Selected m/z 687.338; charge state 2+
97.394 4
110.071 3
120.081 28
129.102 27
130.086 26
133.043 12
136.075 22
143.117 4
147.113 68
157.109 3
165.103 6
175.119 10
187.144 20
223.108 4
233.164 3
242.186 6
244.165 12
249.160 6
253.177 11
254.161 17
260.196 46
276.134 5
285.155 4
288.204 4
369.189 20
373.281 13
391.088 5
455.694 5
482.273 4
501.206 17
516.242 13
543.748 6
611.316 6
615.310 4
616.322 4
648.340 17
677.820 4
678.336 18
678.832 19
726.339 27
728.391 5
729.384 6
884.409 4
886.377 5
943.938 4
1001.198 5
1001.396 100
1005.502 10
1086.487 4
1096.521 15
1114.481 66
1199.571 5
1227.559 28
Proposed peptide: RPDIEDC[+57.0215]DIIK
Confidence: 99%
Not ruled out: -
Modified residues: carbamidomethylation on C7; Monoisotopic mass: 1372.6657 Da; Share of listed intensity explained: 71%; Bond coverage: 9 of 10; Protein: Uncharacterized protein (NEZAVI_LOCUS5994, A0A9P0MLB3); Location: 784-794; Residues whose order the peaks leave open: R1-P2
Explained peaks: y1-18 (129.102), y1-17 (130.086), imm. C(cam) (133.043), y1 (147.113), y2-18 (242.186), b2 (254.161), y2 (260.196), b3 (369.189), y3 (373.281), b4 (482.273), b8^2 (501.206), b5 (611.316), y5 (648.340), precursor-18^2 (678.336), precursor-17^2 (678.832), b6 (726.339), b7 (886.377), b8 (1001.396), y8 (1005.502), a9 (1086.487), b9 (1114.481), y10-18 (1199.571), b10 (1227.559)

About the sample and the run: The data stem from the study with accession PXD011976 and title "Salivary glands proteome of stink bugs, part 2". The sample comes from Nezara viridula. enzyme=trypsin. Data were collected on Q Exactive Plus.